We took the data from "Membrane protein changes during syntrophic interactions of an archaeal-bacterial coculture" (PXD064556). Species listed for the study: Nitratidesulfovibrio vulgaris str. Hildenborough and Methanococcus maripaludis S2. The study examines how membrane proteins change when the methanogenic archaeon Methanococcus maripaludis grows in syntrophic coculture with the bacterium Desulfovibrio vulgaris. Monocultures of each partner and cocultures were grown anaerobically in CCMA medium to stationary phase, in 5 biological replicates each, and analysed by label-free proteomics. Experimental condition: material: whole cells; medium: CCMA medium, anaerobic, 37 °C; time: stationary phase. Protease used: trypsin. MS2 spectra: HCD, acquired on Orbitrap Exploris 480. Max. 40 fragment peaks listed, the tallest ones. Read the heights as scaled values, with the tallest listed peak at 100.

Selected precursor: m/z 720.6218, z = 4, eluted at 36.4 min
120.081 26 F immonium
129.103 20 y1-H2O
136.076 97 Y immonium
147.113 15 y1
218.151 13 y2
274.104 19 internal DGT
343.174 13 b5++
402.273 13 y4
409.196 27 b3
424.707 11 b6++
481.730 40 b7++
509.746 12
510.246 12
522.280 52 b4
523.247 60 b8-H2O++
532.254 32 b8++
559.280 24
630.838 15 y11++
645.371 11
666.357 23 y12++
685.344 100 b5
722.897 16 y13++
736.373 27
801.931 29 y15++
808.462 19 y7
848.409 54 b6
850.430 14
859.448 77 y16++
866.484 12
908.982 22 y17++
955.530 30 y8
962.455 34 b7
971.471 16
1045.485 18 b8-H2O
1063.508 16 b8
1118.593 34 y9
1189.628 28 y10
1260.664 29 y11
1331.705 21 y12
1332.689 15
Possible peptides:
1. RHDIYYNTVDGTLAAAYFYKDLAAK | confident, 99%
Chemical formula: C133H195N33O39; Theoretical neutral mass: 2878.4290 Da; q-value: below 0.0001; From protein: Adenylate kinase (adk, Q72AR0); Measured neutral mass: 2878.458 Da